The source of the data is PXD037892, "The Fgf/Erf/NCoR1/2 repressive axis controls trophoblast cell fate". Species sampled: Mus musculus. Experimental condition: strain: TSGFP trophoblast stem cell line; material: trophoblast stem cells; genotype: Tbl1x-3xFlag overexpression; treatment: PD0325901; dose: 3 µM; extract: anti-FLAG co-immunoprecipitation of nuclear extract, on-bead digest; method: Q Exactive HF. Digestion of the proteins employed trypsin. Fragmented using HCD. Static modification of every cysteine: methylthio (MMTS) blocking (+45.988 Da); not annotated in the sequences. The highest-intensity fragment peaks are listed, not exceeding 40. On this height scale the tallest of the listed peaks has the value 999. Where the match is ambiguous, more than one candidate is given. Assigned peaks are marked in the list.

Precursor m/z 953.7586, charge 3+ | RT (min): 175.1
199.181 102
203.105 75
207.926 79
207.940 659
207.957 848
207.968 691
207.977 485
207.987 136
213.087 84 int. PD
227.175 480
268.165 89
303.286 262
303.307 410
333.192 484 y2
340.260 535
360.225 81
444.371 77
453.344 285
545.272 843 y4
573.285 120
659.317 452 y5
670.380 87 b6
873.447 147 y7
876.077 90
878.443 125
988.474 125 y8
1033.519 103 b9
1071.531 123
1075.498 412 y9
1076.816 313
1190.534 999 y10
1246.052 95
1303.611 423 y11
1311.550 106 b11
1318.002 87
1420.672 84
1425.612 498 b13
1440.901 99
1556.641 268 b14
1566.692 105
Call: VKAEELESFCEGGMLDSDTLNPDWK
Assignment confidence: 0.99
Mods: only the fixed ones | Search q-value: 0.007 | Protein's organism: Mus musculus | Measured neutral mass: 2858.254 Da | Order taken from the database: V1-L6, E7-F9, C10-E11, T19-L20, P22-D23, W24-K25